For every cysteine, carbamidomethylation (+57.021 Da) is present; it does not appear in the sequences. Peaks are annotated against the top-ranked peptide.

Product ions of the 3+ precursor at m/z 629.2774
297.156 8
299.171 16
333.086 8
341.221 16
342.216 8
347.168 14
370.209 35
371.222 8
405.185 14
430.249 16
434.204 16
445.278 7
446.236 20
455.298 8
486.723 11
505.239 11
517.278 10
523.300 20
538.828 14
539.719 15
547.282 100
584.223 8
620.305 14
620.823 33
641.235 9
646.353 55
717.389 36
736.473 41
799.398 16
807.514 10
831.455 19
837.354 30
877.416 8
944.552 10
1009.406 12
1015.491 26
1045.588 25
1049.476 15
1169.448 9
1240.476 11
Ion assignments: int. N[Deamidated]GC (333.086), y3 (347.168), y4 (446.236), y5 (547.282), b6 (641.235), y6 (646.353), y7 (717.389), b8 (837.354), y8 (877.416), b10 (1009.406), y10 (1049.476), b11 (1169.448), b12 (1240.476)
ID: MEGHEGPVN[Deamidated]GCAVTVDGR, probability 0.95
Modifications: deamidation on N9; Monoisotopic mass: 1884.8094 Da; Error: +0.5 ppm; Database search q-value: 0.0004; Protein's organism: Myxococcus xanthus; Measured neutral mass: 1884.810 Da

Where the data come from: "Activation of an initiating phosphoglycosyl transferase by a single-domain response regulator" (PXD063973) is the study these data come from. The biological material was derived from Myxococcus xanthus DK 1622. Recorded for this sample: strain: DK1622 background; material: cells. For digestion, trypsin was used. MS instrument: Orbitrap Exploris 480 | fragmentation: HCD.